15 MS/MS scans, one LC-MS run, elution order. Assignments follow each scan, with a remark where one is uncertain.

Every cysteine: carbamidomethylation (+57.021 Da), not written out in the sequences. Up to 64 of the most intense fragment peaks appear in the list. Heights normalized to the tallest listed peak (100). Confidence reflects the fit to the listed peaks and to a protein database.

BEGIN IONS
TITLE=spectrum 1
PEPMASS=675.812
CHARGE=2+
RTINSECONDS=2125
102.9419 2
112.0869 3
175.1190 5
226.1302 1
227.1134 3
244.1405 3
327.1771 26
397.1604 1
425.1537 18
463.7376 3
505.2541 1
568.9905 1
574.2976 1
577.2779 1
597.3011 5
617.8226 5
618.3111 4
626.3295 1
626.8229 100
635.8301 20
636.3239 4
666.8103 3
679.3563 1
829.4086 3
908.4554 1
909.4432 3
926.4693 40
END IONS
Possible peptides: {"SRT(+79.97)PPSAPSQSR": "90%"}
Mods: phosphorylation on T3; Monoisotopic mass: 1349.6089 Da; Cleavages seen: 5 of 11; Organism: Homo sapiens; Measured neutral mass: 1349.609 Da; Stretches of unproven order: S1-R2, P5-A7, P8-S11
Matched peaks: 112.0869 is imm. R-NH3, 175.1190 is y_1, 226.1302 is b_2-H2O, 227.1134 is b_2-NH3, 244.1405 is b_2, 327.1771 is b_3-H3PO4, 397.1604 is a_3, 425.1537 is b_3, 463.7376 is y_9²⁺, 505.2541 is y_10-H3PO4²⁺, 574.2976 is y_5, 626.8229 is p-H3PO4²⁺, 666.8103 is p-H2O²⁺, 679.3563 is b_7-H3PO4, 829.4086 is y_8, 908.4554 is y_9-H2O, 909.4432 is y_9-NH3, 926.4693 is y_9

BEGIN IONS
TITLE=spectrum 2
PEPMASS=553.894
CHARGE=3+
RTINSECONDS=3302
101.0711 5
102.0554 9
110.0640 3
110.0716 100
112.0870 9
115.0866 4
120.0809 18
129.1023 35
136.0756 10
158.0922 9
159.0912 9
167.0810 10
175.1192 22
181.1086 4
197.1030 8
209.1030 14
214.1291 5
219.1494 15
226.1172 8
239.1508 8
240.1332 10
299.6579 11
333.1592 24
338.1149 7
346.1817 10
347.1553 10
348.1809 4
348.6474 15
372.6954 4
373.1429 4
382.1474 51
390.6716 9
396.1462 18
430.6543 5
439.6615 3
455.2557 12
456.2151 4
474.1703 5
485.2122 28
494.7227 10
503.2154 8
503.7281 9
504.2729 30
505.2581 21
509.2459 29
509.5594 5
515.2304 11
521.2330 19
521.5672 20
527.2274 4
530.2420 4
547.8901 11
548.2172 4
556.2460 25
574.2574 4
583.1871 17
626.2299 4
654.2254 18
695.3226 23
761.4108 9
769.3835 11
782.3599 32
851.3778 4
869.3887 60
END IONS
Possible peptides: {"GRS(+79.97)SDAHSSWYNGR": "60%", "GRSS(+79.97)DAHSSWYNGR": "40%"}
Organism: Homo sapiens; Measured neutral mass: 1658.660 Da
Matched peaks under the best match: 110.0716 is imm. H, 112.0870 is imm. R-NH3, 136.0756 is imm. Y, 158.0922 is y_1-NH3, 159.0912 is imm. W, 175.1192 is y_1, 181.1086 is AH-CO internal, 197.1030 is b_2-NH3, 209.1030 is AH internal, 214.1291 is b_2, 346.1817 is y_3, 347.1553 is b_7-H3PO4²⁺, 390.6716 is b_8-H3PO4²⁺, 396.1462 is b_7²⁺, 430.6543 is b_8-H2O²⁺, 439.6615 is b_8²⁺, 474.1703 is b_9-H2O²⁺, 485.2122 is b_5-H3PO4, 494.7227 is y_8-H2O²⁺, 503.7281 is y_8²⁺, 509.2459 is y_4, 521.2330 is p-H3PO4³⁺, 521.5672 is p-H3PO4³⁺ 13C, 527.2274 is b_10-H3PO4²⁺, 530.2420 is y_9-H2O²⁺, 547.8901 is p-H2O³⁺, 548.2172 is p-NH3³⁺, 556.2460 is b_6-H3PO4, 583.1871 is b_5, 626.2299 is a_6, 654.2254 is b_6, 695.3226 is y_5, 782.3599 is y_6, 851.3778 is y_7-H2O, 869.3887 is y_7

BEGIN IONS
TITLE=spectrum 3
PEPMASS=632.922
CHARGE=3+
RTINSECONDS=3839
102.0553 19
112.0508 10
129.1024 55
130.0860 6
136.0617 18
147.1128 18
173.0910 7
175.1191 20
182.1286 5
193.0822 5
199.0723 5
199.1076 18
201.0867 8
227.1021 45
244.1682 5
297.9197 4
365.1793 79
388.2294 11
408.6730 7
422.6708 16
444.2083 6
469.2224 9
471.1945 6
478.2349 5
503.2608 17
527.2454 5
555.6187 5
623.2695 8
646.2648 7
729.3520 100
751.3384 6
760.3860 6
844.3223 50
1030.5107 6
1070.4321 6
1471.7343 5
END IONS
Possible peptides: {"KAEDSDS(+79.97)EPEPEDNVR": "90%", "KAEDS(+79.97)DSEPEPEDNVR": "5%"}
Mods: phosphorylation on S7; Monoisotopic mass: 1895.7422 Da; Cleavages seen: 6 of 15; Organism: Homo sapiens; Measured neutral mass: 1895.744 Da; Stretches of unproven order: K1-D4, S5-D6, S7-E10, P11-E12, N14-V15
Matched peaks under the best match: 102.0553 is imm. E, 173.0910 is AE-CO internal, 175.1191 is y_1, 182.1286 is b_2-H2O, 199.1076 is EP-CO internal, 201.0867 is AE internal, 227.1021 is EP internal, 365.1793 is y_6²⁺, 388.2294 is y_3, 422.6708 is b_8-H3PO4²⁺, 444.2083 is b_4, 469.2224 is y_8-H2O²⁺, 471.1945 is b_9-H3PO4²⁺, 503.2608 is y_4, 646.2648 is b_6, 729.3520 is y_6, 844.3223 is b_8-H3PO4, 1070.4321 is b_10-H3PO4

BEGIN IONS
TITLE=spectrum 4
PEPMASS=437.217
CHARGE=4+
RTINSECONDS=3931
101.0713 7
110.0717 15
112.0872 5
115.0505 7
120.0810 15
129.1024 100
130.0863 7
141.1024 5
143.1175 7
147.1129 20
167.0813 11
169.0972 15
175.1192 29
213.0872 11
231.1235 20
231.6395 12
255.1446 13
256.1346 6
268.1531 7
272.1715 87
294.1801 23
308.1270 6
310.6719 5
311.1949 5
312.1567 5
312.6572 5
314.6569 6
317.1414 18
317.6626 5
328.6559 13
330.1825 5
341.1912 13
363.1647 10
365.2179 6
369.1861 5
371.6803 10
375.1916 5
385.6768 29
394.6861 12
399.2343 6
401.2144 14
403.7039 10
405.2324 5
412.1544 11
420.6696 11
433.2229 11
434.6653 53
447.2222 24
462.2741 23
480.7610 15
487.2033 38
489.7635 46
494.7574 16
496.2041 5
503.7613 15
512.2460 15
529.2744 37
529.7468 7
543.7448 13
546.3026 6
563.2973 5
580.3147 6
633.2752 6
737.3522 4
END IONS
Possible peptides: {"RRTHSEGS(+79.97)LLQEPR": "90%"}
Mods: phosphorylation on S8; Monoisotopic mass: 1744.8370 Da; Cleavages seen: 5 of 13; Measured neutral mass: 1744.839 Da; Stretches of unproven order: R1-S8
Matched peaks: 101.0713 is imm. Q, 110.0717 is imm. H, 112.0872 is imm. R-NH3, 175.1192 is y_1, 255.1446 is y_2-NH3, 256.1346 is y_4-H2O²⁺, 272.1715 is y_2, 310.6719 is b_5-H2O²⁺, 375.1916 is b_6-H2O²⁺, 401.2144 is y_3, 403.7039 is b_7-H2O²⁺, 447.2222 is b_8-H3PO4²⁺, 487.2033 is b_8-H2O²⁺, 496.2041 is b_8²⁺, 503.7613 is b_9-H3PO4²⁺, 512.2460 is y_4-NH3, 529.2744 is y_4, 543.7448 is b_9-H2O²⁺

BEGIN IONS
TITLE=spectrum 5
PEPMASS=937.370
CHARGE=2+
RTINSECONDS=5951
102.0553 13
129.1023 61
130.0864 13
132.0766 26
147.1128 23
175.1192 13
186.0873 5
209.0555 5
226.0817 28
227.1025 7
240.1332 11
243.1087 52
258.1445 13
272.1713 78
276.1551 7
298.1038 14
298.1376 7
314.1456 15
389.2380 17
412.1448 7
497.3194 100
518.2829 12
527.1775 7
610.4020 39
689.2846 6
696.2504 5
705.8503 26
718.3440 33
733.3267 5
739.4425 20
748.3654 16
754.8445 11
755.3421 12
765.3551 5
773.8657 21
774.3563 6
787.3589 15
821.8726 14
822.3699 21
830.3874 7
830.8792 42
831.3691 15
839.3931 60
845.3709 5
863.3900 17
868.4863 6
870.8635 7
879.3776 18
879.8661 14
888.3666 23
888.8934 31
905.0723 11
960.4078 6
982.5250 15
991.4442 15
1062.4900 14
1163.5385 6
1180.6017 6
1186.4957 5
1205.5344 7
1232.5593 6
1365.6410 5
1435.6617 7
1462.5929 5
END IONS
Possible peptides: {"QGEDNS(+79.97)TAQDTEELEK": "98%"}
Mods: phosphorylation on S6; Monoisotopic mass: 1872.7262 Da; Cleavages seen: 10 of 15; Organism: Homo sapiens; Measured neutral mass: 1872.725 Da; Stretches of unproven order: Q1-G2, E3-S6, T11-E12
Matched peaks: 102.0553 is imm. E, 129.1023 is y_1-H2O, 130.0864 is y_1-NH3, 147.1128 is y_1, 186.0873 is b_2, 258.1445 is y_2-H2O, 276.1551 is y_2, 298.1038 is b_3-NH3, 389.2380 is y_3, 412.1448 is b_4-H2O, 518.2829 is y_4, 527.1775 is b_5-NH3, 748.3654 is y_6, 863.3900 is y_7, 888.3666 is p-H3PO4²⁺, 991.4442 is y_8, 1062.4900 is y_9, 1163.5385 is y_10, 1232.5593 is y_11-H3PO4

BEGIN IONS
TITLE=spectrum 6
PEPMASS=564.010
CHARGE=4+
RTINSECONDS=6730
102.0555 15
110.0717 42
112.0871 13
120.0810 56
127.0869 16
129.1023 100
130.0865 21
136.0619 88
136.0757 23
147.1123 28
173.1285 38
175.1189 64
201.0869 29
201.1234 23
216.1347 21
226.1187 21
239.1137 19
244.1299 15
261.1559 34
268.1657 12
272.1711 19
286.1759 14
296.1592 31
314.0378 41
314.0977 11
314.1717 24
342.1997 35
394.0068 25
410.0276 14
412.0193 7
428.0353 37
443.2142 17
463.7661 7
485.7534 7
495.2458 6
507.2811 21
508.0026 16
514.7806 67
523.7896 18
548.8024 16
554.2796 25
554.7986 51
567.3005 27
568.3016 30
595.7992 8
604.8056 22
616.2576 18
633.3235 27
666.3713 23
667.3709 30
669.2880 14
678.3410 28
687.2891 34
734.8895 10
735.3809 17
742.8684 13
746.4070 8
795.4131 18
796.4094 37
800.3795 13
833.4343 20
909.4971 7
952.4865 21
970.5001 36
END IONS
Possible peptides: {"SKS(+79.97)EDSALFTHHSLGSEVNK": "45%", "SKSEDS(+79.97)ALFTHHSLGSEVNK": "45%", "S(+79.97)KSEDSALFTHHSLGSEVNK": "10%"}
Organism: Homo sapiens; Measured neutral mass: 2252.011 Da
Matched peaks under the best match: 102.0555 is imm. E, 110.0717 is imm. H, 120.0810 is imm. F, 129.1023 is y_1-H2O, 130.0865 is y_1-NH3, 147.1123 is y_1, 216.1347 is b_2, 244.1299 is y_2-NH3, 261.1559 is y_2, 485.7534 is y_9²⁺, 554.2796 is y_10²⁺, 595.7992 is y_11-H2O²⁺, 604.8056 is y_11²⁺, 616.2576 is b_6-H3PO4, 633.3235 is y_6, 678.3410 is y_12²⁺, 687.2891 is b_7-H3PO4, 734.8895 is y_13²⁺, 746.4070 is y_7, 800.3795 is b_8-H3PO4, 833.4343 is y_8, 952.4865 is y_9-H2O, 970.5001 is y_9

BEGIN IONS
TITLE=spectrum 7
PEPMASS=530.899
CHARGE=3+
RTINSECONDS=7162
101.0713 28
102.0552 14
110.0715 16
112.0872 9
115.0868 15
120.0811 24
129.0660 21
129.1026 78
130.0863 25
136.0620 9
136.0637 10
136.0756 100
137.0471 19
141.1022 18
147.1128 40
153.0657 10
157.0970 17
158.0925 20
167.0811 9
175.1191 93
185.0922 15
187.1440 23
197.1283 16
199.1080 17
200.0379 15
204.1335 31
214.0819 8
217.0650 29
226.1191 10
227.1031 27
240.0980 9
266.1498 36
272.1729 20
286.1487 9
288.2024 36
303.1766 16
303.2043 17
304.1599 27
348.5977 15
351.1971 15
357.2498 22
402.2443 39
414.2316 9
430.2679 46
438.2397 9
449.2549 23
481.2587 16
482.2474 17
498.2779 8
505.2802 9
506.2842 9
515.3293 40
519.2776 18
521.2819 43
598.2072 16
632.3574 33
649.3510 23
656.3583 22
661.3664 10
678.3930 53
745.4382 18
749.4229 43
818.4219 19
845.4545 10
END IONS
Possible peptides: {"TS(+79.97)DSDQQAYLVQR": "50%", "TSDS(+79.97)DQQAYLVQR": "40%", "T(+79.97)SDSDQQAYLVQR": "10%"}
Organism: Homo sapiens; Measured neutral mass: 1589.675 Da
Matched peaks under the best match: 101.0713 is imm. Q, 112.0872 is imm. R-NH3, 136.0756 is imm. Y, 158.0925 is y_1-NH3, 175.1191 is y_1, 286.1487 is y_2-NH3, 303.1766 is y_2, 402.2443 is y_3, 515.3293 is y_4, 661.3664 is y_5-NH3, 678.3930 is y_5, 749.4229 is y_6

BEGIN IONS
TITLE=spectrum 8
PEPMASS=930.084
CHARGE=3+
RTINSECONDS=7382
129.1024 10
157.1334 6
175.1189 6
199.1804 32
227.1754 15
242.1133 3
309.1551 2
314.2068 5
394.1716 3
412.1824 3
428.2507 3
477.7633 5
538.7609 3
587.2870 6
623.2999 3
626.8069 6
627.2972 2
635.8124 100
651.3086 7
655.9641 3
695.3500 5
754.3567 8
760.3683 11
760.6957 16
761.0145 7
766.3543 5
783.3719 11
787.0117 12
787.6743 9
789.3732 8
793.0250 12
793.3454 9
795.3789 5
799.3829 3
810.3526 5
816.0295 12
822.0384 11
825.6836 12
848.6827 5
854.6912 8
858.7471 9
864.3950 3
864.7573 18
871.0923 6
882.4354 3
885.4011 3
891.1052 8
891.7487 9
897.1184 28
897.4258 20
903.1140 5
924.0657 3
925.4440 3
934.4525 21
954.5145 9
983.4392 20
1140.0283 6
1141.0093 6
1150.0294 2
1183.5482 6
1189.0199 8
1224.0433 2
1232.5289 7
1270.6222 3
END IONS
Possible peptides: {"IISPGSST(+79.97)PSSTRS(+79.97)PPPGRDESYPR": "40%", "IISPGS(+79.97)STPSSTRS(+79.97)PPPGRDESYPR": "15%", "IIS(+79.97)PGSSTPSSTRS(+79.97)PPPGRDESYPR": "5%", "IISPGSS(+79.97)TPSSTRS(+79.97)PPPGRDESYPR": "5%", "another sequence or form": "35%"}
Measured neutral mass: 2787.230 Da
Matched peaks under the best match: 175.1189 is y_1, 199.1804 is a_2, 227.1754 is b_2, 242.1133 is SPG internal, 314.2068 is b_3, 538.7609 is y_9²⁺, 587.2870 is y_10²⁺, 626.8069 is y_11-H2O²⁺, 627.2972 is y_11-NH3²⁺, 635.8124 is y_11²⁺, 651.3086 is y_5, 825.6836 is y_22³⁺, 854.6912 is y_23³⁺, 897.4258 is p-H3PO4³⁺, 934.4525 is y_17-H3PO4²⁺, 983.4392 is y_17²⁺, 1189.0199 is y_22-H3PO4²⁺, 1270.6222 is y_11

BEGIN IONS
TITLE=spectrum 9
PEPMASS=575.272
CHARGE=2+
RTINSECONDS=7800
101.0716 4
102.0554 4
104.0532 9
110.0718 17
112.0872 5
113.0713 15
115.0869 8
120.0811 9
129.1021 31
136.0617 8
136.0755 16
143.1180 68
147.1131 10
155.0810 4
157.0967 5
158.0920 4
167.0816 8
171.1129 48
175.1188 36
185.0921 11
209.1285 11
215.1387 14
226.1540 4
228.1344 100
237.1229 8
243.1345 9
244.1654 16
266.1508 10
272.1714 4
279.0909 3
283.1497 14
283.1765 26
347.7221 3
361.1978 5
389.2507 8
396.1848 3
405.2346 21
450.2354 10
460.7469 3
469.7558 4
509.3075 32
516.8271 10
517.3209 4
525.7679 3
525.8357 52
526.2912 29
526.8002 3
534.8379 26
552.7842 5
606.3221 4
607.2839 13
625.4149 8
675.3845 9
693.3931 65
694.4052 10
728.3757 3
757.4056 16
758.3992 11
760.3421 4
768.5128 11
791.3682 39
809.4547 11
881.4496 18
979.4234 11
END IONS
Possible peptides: {"AVGMPSPVS(+79.97)PK": "99%"}
Mods: phosphorylation on S9; Monoisotopic mass: 1148.5301 Da; Cleavages seen: 6 of 10; Organism: Homo sapiens; Measured neutral mass: 1148.529 Da; Stretches of unproven order: A1-V2, P5-S6, P7-S9
Matched peaks: 104.0532 is imm. M, 129.1021 is y_1-H2O, 143.1180 is a_2, 147.1131 is y_1, 157.0967 is VG internal, 167.0816 is PS-H2O internal, 171.1129 is b_2, 185.0921 is PS internal, 226.1540 is y_2-H2O, 228.1344 is b_3, 244.1654 is y_2, 396.1848 is y_7²⁺, 509.3075 is y_5-H3PO4, 607.2839 is y_5, 693.3931 is y_7-H3PO4, 791.3682 is y_7, 881.4496 is y_9-H3PO4, 979.4234 is y_9

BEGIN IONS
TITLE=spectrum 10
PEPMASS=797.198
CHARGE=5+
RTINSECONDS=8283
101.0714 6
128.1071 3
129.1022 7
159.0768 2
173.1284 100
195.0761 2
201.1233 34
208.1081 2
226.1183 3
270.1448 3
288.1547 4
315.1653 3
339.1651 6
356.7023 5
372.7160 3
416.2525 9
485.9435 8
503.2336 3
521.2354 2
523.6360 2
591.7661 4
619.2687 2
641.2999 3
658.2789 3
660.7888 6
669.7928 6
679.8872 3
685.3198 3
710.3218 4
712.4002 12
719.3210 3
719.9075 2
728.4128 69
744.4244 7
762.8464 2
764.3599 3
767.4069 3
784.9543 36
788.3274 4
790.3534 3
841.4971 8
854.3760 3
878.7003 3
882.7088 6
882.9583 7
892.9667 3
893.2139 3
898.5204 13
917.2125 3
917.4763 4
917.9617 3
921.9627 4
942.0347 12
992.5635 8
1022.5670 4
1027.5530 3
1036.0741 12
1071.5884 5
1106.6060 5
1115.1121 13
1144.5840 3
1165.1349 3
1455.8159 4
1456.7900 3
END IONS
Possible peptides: {"TVSS(+79.97)PPTS(+79.97)PRPGSAATVSASTSNIIPPRHQKPAGAPATK": "40%", "TVSS(+79.97)PPTSPRPGS(+79.97)AATVSASTSNIIPPRHQKPAGAPATK": "15%", "TVSSPPTS(+79.97)PRPGS(+79.97)AATVSASTSNIIPPRHQKPAGAPATK": "10%", "TVSS(+79.97)PPTSPRPGSAAT(+79.97)VSASTSNIIPPRHQKPAGAPATK": "5%", "another sequence or form": "30%"}
Measured neutral mass: 3980.954 Da
Matched peaks under the best match: 101.0714 is imm. Q, 129.1022 is y_1-H2O, 159.0768 is SA internal, 173.1284 is a_2, 201.1233 is b_2, 226.1183 is PAG internal, 270.1448 is b_3-H2O, 288.1547 is b_3, 315.1653 is SNI internal, 356.7023 is y_8²⁺, 416.2525 is y_4, 485.9435 is y_14³⁺, 523.6360 is y_15³⁺, 679.8872 is y_13²⁺, 712.4002 is y_8, 719.9075 is y_14-NH3²⁺, 728.4128 is y_14²⁺, 744.4244 is PPRHQK internal, 784.9543 is y_15²⁺, 841.4971 is y_16²⁺, 898.5204 is y_17²⁺, 942.0347 is y_18²⁺, 992.5635 is y_19²⁺, 1022.5670 is y_31³⁺, 1027.5530 is y_20-NH3²⁺, 1036.0741 is y_20²⁺, 1071.5884 is y_21²⁺, 1106.6060 is y_22-NH3²⁺, 1115.1121 is y_22²⁺, 1455.8159 is y_14

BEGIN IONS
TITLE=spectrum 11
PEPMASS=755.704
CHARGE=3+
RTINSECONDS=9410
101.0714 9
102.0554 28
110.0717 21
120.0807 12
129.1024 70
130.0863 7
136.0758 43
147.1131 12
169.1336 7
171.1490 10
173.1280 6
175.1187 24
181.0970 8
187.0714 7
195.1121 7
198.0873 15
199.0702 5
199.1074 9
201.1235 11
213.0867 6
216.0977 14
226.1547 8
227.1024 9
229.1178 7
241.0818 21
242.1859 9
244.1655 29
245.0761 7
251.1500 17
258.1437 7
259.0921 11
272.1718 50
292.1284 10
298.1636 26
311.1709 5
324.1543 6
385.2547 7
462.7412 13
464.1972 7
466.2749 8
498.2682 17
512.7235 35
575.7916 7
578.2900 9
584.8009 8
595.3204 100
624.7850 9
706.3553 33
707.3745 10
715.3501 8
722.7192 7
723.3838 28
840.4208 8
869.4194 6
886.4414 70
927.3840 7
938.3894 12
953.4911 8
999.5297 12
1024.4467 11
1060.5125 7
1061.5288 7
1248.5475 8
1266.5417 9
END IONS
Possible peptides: {"IKAS(+79.97)QSAGDINTIYQPPEPR": "50%", "IKASQS(+79.97)AGDINTIYQPPEPR": "45%"}
Organism: Homo sapiens; Measured neutral mass: 2264.090 Da
Matched peaks under the best match: 101.0714 is imm. Q, 102.0554 is imm. E, 136.0758 is imm. Y, 175.1187 is y_1, 195.1121 is PP internal, 198.0873 is QS-H2O internal, 199.1074 is PE-CO internal, 201.1235 is DI-CO internal, 216.0977 is QS internal, 227.1024 is PE internal, 229.1178 is DI internal, 242.1859 is b_2, 272.1718 is y_2, 292.1284 is YQ internal, 298.1636 is y_5²⁺, 324.1543 is PPE internal, 498.2682 is y_4, 578.2900 is y_5-NH3, 584.8009 is b_12-H3PO4²⁺, 595.3204 is y_5, 624.7850 is b_12-H2O²⁺, 706.3553 is y_6-NH3, 723.3838 is y_6, 840.4208 is b_9-H3PO4, 869.4194 is y_7-NH3, 886.4414 is y_7, 938.3894 is b_9, 999.5297 is y_8, 1248.5475 is b_12-H2O

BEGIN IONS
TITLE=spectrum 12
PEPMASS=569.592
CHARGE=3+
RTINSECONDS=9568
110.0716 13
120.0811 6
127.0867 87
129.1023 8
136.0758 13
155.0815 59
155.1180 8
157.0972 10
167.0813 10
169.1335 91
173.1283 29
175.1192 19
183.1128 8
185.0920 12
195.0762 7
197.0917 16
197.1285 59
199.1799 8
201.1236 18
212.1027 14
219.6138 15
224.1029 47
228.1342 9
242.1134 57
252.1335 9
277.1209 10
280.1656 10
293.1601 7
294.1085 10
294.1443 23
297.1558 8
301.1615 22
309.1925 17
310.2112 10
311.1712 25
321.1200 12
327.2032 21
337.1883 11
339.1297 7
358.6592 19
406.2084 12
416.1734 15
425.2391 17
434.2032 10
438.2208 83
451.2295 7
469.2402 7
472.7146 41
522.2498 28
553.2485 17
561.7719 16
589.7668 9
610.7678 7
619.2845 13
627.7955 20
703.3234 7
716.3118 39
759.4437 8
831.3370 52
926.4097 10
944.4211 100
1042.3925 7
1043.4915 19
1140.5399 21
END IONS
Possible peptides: {"GPSLNPVLDYDHGS(+79.97)R": "99%"}
Mods: phosphorylation on S14; Monoisotopic mass: 1705.7461 Da; Cleavages seen: 5 of 14; Organism: Homo sapiens; Measured neutral mass: 1705.754 Da; Stretches of unproven order: G1-P2, L4-N5, P6-V7, L8-S14
Matched peaks: 110.0716 is imm. H, 127.0867 is a_2, 136.0758 is imm. Y, 155.0815 is b_2, 157.0972 is PS-CO internal, 167.0813 is PS-H2O internal, 169.1335 is PV-CO internal, 173.1283 is SL-CO internal, 175.1192 is y_1, 183.1128 is SL-H2O internal, 185.0920 is PS internal, 197.1285 is PV internal, 201.1236 is SL internal, 212.1027 is NP internal, 219.6138 is y_4-H3PO4²⁺, 224.1029 is b_3-H2O, 228.1342 is LN internal, 242.1134 is b_3, 301.1615 is y_3-H3PO4, 310.2112 is PVL internal, 311.1712 is NPV internal, 337.1883 is b_4-H2O, 358.6592 is y_6-H3PO4²⁺, 416.1734 is y_7-H3PO4²⁺, 425.2391 is PVLD internal, 438.2208 is y_4-H3PO4, 451.2295 is b_5-H2O, 469.2402 is b_5, 472.7146 is y_8-H3PO4²⁺, 522.2498 is y_9-H3PO4²⁺, 553.2485 is y_5-H3PO4, 627.7955 is y_11-H3PO4²⁺, 716.3118 is y_6-H3PO4, 831.3370 is y_7-H3PO4, 944.4211 is y_8-H3PO4, 1042.3925 is y_8, 1043.4915 is y_9-H3PO4, 1140.5399 is y_10-H3PO4

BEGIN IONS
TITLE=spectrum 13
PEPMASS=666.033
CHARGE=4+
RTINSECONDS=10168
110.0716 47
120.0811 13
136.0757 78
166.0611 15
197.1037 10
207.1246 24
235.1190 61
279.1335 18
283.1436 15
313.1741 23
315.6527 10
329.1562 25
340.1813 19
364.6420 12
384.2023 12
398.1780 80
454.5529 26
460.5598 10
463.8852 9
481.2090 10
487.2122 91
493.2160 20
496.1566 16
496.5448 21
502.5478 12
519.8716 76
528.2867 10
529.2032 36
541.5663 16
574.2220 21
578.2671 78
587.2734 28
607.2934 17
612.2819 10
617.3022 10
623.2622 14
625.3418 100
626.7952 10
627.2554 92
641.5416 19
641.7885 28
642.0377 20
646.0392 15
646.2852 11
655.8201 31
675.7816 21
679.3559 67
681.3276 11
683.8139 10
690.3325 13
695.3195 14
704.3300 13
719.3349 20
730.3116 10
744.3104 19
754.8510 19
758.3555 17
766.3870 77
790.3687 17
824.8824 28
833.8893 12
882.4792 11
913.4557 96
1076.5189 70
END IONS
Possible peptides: {"GRDS(+79.97)PYQSRGS(+79.97)PHYFSPFRPY": "60%", "GRDS(+79.97)PYQS(+79.97)RGSPHYFSPFRPY": "25%", "GRDS(+79.97)PY(+79.97)QSRGSPHYFSPFRPY": "10%"}
Organism: Homo sapiens; Measured neutral mass: 2660.103 Da
Matched peaks under the best match: 110.0716 is imm. H, 120.0811 is imm. F, 136.0757 is imm. Y, 197.1037 is b_2-NH3, 207.1246 is PH-CO internal, 235.1190 is PH internal, 279.1335 is y_2, 283.1436 is y_4-NH3²⁺, 329.1562 is b_3, 340.1813 is y_5²⁺, 398.1780 is b_4-H3PO4, 493.2160 is y_11³⁺, 496.1566 is b_4, 529.2032 is b_13³⁺, 607.2934 is y_9²⁺, 627.2554 is b_11-H3PO4²⁺, 641.5416 is p-H3PO4⁴⁺, 641.7885 is p-H3PO4⁴⁺ 13C, 642.0377 is p-H3PO4⁴⁺ 13C2, 655.8201 is y_10²⁺, 675.7816 is b_12-H3PO4²⁺, 679.3559 is y_5, 690.3325 is y_11-H3PO4²⁺, 730.3116 is y_11-H2O²⁺, 744.3104 is b_13-H3PO4²⁺, 766.3870 is y_6, 913.4557 is y_7, 1076.5189 is y_8

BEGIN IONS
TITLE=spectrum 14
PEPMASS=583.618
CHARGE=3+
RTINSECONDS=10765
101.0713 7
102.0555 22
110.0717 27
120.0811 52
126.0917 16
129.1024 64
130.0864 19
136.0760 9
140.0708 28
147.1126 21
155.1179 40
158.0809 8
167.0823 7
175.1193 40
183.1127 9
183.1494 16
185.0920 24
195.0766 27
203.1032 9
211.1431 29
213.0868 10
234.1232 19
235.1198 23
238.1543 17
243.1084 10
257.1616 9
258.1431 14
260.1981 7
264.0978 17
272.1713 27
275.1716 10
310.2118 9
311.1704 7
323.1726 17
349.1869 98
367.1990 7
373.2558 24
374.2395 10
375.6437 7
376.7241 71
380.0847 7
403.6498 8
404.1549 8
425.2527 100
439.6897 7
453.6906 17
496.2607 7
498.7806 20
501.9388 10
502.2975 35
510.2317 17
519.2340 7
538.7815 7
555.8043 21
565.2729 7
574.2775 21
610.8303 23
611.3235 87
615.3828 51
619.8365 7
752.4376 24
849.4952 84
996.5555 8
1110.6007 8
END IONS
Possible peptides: {"ETS(+79.97)LQNFPHIEVVR": "65%", "ET(+79.97)SLQNFPHIEVVR": "30%"}
Organism: Homo sapiens; Measured neutral mass: 1747.832 Da
Matched peaks under the best match: 101.0713 is imm. Q, 102.0555 is a_1, 110.0717 is imm. H, 120.0811 is imm. F, 175.1193 is y_1, 203.1032 is a_2, 213.0868 is b_2-H2O, 235.1198 is PH internal, 243.1084 is QN internal, 257.1616 is y_2-NH3, 373.2558 is y_3, 376.7241 is y_6²⁺, 380.0847 is b_3-H2O, 425.2527 is y_7²⁺, 498.7806 is y_8²⁺, 502.2975 is y_4, 555.8043 is y_9²⁺, 610.8303 is y_10-H2O²⁺, 611.3235 is y_10-NH3²⁺, 615.3828 is y_5, 619.8365 is y_10²⁺, 752.4376 is y_6, 849.4952 is y_7, 996.5555 is y_8, 1110.6007 is y_9

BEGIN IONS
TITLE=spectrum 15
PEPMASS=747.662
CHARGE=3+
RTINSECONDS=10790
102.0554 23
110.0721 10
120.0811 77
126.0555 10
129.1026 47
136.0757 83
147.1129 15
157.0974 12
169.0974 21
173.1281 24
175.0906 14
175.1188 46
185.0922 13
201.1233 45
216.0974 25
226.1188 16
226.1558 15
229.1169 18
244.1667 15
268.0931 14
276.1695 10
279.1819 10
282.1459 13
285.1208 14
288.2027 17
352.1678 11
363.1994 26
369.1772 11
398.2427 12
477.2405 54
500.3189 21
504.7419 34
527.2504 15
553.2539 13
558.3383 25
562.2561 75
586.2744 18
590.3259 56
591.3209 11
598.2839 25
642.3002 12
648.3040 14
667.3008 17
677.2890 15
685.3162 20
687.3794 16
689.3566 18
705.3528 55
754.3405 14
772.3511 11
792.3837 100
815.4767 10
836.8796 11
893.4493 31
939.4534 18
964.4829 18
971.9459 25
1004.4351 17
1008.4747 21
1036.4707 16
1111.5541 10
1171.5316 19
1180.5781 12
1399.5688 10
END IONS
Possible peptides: {"LSPPSSSAASSYS(+79.97)FSDLNSTR": "99%"}
Mods: phosphorylation on S13; Monoisotopic mass: 2239.9634 Da; Cleavages seen: 9 of 20; Organism: Homo sapiens; Measured neutral mass: 2239.964 Da; Stretches of unproven order: L1-S2, P3-S13
Matched peaks: 120.0811 is imm. F, 136.0757 is imm. Y, 157.0974 is SP-CO internal, 173.1281 is a_2, 175.1188 is y_1, 185.0922 is SP internal, 201.1233 is b_2, 229.1169 is DL internal, 276.1695 is y_2, 282.1459 is SPP internal, 363.1994 is y_3, 369.1772 is SPPS internal, 477.2405 is y_4, 504.7419 is y_9-H3PO4²⁺, 586.2744 is y_10-H3PO4²⁺, 590.3259 is y_5, 705.3528 is y_6, 792.3837 is y_7, 939.4534 is y_8, 971.9459 is y_19-H3PO4²⁺, 1008.4747 is y_9-H3PO4, 1171.5316 is y_10-H3PO4

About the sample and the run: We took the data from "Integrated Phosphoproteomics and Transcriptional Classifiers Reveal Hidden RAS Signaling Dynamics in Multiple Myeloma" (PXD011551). The biological source of the sample is Homo sapiens. Experimental condition: health: multiple myeloma; strain: AMO-1; extract: phosphopeptide enrichment (Fe3+-IMAC). Proteolytic enzyme: trypsin. Measured on Q Exactive Plus (HCD).